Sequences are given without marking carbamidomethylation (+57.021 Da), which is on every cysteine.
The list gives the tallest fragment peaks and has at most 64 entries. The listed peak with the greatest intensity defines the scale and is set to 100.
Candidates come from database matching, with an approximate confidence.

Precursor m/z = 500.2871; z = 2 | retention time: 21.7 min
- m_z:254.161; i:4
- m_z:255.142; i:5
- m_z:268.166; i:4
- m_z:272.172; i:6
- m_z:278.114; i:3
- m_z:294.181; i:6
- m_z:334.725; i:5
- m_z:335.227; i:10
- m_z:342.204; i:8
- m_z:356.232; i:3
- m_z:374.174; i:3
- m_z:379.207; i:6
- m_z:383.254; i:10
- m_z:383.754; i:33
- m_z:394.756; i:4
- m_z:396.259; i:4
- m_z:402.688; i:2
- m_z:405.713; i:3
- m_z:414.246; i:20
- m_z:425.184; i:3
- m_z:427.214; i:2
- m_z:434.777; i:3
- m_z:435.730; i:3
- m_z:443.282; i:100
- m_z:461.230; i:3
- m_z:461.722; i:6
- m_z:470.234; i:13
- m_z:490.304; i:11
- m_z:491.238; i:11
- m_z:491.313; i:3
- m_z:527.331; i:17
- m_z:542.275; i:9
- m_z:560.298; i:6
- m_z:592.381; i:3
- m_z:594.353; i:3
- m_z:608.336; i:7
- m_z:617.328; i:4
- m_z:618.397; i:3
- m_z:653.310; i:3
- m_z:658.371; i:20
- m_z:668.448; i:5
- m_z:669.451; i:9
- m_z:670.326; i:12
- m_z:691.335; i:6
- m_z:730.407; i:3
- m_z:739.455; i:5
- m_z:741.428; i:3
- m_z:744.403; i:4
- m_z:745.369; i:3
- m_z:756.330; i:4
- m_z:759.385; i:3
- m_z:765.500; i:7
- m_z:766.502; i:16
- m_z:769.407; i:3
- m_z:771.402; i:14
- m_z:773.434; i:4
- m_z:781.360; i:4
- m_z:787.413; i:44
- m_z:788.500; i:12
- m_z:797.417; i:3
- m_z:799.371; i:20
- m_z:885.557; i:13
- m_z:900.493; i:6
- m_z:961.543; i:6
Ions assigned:
272.172: y2 +PR
414.246: y4 +AA
527.331: y5 +L
658.371: y6 +M
787.413: y7 +E
900.493: y8 +L
342.204: b3 +VLE
254.161: y2-H2O
255.142: y2-NH3
769.407: y7-H2O
374.174: internal-LEM
First choice: VLEMLAAPR (confidence 0.99)
Modifications: none
Formula: C44H78N12O12S
Calculated monoisotopic mass: 998.5583 Da
Cleavages seen: 6 of 8
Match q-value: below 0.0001
Order not shown by the fragments: P8-R9
Further peaks fit a co-eluting peptide: IPGLKPVFK (2+), giving b3 268.166, y2 294.181, y4 490.304, y5 618.397, y7 788.500, y8 885.557

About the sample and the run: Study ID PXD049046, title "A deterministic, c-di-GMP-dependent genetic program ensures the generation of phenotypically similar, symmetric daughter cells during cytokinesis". Taxonomy: Myxococcus xanthus. Sample conditions: material: cells; treatment: biotin 100 µM and cephalexin 35 µg/ml; time: 4 h; medium: 1% CTT liquid medium; extract: streptavidin enrichment of biotinylated proteins, on-bead tryptic digest. The digest was prepared with trypsin. Spectra were acquired by HCD fragmentation; the instrument was Orbitrap Exploris 480.